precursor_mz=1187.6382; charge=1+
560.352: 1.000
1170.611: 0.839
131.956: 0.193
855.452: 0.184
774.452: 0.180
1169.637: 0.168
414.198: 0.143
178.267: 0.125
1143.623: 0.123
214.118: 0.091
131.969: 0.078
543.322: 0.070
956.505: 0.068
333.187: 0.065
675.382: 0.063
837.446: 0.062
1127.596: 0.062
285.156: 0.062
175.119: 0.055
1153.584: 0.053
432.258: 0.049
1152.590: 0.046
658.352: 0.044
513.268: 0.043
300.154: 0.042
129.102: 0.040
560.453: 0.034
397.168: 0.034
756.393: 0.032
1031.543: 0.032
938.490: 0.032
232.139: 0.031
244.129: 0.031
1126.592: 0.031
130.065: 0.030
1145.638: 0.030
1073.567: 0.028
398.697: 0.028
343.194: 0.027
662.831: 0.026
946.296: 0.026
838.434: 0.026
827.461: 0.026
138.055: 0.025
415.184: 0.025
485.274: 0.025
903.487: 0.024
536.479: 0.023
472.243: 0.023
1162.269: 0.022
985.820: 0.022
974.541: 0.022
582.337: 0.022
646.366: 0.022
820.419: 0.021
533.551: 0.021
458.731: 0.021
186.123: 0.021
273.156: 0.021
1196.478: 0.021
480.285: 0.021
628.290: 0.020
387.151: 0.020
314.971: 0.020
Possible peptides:
1. NVAEVDKVTGR (0.99)
Modified residues: none
Elemental formula: C49H86N16O18
Calculated mass: 1186.6306 Da
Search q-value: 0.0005
Protein match: Small ribosomal subunit protein eS21 (RPS21, P63220)
Position in protein: 35-45
Organism: Homo sapiens
Observed mass: 1186.631 Da
Stretches of unproven order: N1-V2
Ions assigned: y1 (175.119) | a2 (186.123) | b2 (214.118) | y2 (232.139) | int(DK) (244.129) | b3 (285.156) | int(VAE) (300.154) | y3 (333.187) | b4 (414.198) | int(AEVD) (415.184) | y4 (432.258) | int(EVDK) (472.243) | a5 (485.274) | b5 (513.268) | y5-NH3 (543.322) | y5 (560.352) | b6 (628.290) | y6-NH3 (658.352) | y6 (675.382) | b7 (756.393) | y7 (774.452) | a8 (827.461) | b8-H2O (837.446) | b8-NH3 (838.434) | b8 (855.452) | y8 (903.487) | b9-H2O (938.490) | b9 (956.505) | y9 (974.541) | precursor-H2O (1169.637) | precursor-NH3 (1170.611)

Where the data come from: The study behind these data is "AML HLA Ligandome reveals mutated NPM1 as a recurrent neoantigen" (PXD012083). Sample organism: Homo sapiens. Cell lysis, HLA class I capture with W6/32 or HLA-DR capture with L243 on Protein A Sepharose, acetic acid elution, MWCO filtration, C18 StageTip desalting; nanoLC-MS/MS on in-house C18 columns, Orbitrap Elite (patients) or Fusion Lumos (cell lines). Experimental condition: clinical group: acute myeloid leukemia; extract: HLA-bound peptides (immunoprecipitation). There was no protease digestion in this experiment. Fragmentation mode: HCD.